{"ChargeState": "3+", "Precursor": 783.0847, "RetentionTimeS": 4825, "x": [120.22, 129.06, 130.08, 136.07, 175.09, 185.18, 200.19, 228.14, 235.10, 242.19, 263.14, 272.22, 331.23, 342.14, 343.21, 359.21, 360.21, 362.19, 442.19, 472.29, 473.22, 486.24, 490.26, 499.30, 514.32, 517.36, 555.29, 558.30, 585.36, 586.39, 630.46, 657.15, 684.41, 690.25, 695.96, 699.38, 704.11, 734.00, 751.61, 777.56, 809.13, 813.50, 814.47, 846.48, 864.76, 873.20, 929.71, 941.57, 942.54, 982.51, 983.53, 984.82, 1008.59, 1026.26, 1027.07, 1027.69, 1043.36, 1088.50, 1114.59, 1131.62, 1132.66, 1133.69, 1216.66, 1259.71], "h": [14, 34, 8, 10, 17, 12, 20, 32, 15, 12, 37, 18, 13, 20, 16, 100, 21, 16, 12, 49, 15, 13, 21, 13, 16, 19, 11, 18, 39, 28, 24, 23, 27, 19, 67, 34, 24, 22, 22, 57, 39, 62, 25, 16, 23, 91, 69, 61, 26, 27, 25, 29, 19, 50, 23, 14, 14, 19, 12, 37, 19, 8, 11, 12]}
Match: FDVQLKDLEKW[+3.9949]QNNLLPSR [90%]
PTMs: oxidation to kynurenine on W11; Molecular formula: C105H167N29O32; Bonds covered: 15 of 18; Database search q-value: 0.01; Taxon: Homo sapiens; Precursor neutral mass: 2346.232 Da
Fragment annotation: 175.09 (y1); 235.10 (a2); 263.14 (b2); 359.21 (y3); 360.21 (y3 M+1); 362.19 (b3); 472.29 (y4); 490.26 (b4); 585.36 (y5); 630.46 (y10^2); 695.96 (y17^3 or b17^3); 699.38 (y6); 704.11 (b11^2); 751.61 (y12^2); 809.13 (y13^2); 813.50 (y7); 814.47 (y7 M+1); 846.48 (b7); 873.20 (y14^2); 929.71 (y15^2); 941.57 (y8); 1043.36 (y17^2 or b17^2); 1088.50 (b9); 1114.59 (y9-NH3); 1131.62 (y9); 1132.66 (y9 M+1); 1216.66 (b10); 1259.71 (y10)

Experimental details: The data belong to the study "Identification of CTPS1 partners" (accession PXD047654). Organism of origin: Homo sapiens. The sample: strain: HEK293T; material: cells; extract: GFP-Trap immunoprecipitate, on-bead tryptic digest. Digestion was done with trypsin. Acquisition: HCD on Orbitrap Fusion. Fragment m/z values are accurate only to about 0.5.